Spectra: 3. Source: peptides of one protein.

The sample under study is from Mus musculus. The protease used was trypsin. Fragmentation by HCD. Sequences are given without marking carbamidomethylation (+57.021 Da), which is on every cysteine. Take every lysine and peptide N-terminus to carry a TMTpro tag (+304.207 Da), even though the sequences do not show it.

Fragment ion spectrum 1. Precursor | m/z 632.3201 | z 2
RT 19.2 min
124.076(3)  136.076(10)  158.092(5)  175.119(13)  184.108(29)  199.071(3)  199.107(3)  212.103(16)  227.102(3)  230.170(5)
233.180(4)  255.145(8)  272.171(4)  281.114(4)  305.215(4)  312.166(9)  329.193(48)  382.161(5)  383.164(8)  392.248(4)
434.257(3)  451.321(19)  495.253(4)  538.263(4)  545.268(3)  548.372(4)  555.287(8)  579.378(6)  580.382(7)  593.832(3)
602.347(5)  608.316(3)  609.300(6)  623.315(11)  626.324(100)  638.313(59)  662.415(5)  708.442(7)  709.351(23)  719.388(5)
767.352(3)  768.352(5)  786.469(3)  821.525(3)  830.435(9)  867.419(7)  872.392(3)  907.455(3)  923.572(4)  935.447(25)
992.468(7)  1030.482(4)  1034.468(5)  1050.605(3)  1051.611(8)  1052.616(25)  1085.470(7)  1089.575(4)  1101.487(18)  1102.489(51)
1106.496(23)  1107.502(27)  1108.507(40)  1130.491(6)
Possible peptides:
1. SMDAPEGPR, 0.99
Labelled peaks:
y1 175.119
y2 272.171
y3 329.193
y5 555.287
y6 626.324
y8 872.392
b1 392.248
b3 638.313
b4 709.351
b6 935.447
b7 992.468
y1-NH3 158.092
y2-NH3 255.145
y3-NH3 312.166
y5-NH3 538.263
y6-H2O 608.316
y6-NH3 609.300
a6 907.455
parent-H2O++ 623.315
int(PE-CO) 199.107
int(PE) 227.102
intact tag 305.215

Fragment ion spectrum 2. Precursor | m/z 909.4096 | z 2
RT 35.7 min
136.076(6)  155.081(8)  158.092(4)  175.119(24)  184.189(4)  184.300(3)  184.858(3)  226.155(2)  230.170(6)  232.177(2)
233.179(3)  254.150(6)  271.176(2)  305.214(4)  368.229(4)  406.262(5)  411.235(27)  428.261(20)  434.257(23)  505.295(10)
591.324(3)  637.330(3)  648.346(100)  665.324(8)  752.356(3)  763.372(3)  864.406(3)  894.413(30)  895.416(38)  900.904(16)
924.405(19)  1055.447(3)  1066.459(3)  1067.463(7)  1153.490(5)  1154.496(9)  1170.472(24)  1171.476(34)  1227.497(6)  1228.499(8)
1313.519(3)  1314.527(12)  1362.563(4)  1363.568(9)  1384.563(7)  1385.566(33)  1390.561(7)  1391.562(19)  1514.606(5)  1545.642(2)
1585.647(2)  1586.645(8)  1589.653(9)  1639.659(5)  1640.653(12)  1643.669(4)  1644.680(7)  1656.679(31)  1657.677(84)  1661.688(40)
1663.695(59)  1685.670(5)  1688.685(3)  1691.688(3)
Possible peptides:
1. EACSGDMDGYPGVR, 0.99
Labelled peaks:
y1 175.119
y4 428.261
y5 591.324
y6 648.346
y7 763.372
y8 894.413
y10 1066.459
y11 1153.490
y12 1313.519
y13 1384.563
b1 434.257
b2 505.295
b3 665.324
b4 752.356
b6 924.405
b7 1055.447
b8 1170.472
b9 1227.497
b10 1390.561
y1-NH3 158.092
y4-NH3 411.235
a1 406.262
a3 637.330
a10 1362.563
parent-NH3++ 900.904
int(PG) 155.081
int(PGV) 254.150
immonium Y 136.076
intact tag 305.214
b8 13C 1171.476
b9 13C 1228.499

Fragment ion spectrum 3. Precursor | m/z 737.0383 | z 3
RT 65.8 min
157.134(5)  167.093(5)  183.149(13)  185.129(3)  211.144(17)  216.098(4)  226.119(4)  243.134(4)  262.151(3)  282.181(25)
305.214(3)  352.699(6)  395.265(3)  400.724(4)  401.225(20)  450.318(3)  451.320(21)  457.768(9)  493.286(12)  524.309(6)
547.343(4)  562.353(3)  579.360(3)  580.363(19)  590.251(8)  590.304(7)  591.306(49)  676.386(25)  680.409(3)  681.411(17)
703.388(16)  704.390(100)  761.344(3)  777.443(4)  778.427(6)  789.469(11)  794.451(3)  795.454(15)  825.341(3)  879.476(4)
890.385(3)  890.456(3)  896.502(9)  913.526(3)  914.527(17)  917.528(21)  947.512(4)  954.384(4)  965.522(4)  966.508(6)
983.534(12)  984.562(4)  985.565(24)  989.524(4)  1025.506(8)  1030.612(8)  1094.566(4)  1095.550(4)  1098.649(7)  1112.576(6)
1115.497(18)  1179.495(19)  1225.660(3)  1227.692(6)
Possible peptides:
1. LEELQLPQEAM(+15.99)ESESR, 0.99
Labelled peaks:
y2 262.151
y7 825.341
y8 954.384
y10 1179.495
y10++ 590.251
b2 547.343
b3 676.386
b4 789.469
b5 917.528
b6 1030.612
y7-CH4SO 761.344
y8-CH4SO 890.385
y10-CH4SO 1115.497
intact tag 305.214

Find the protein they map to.
Brevican core protein (Bcan, Q61361).

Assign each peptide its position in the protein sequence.
EACSGDMDGYPGVR (221-234), LEELQLPQEAMESESR (382-397), SMDAPEGPR (858-866).

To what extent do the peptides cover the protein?
The coverage comes to 39 of 883 residues, or 4%.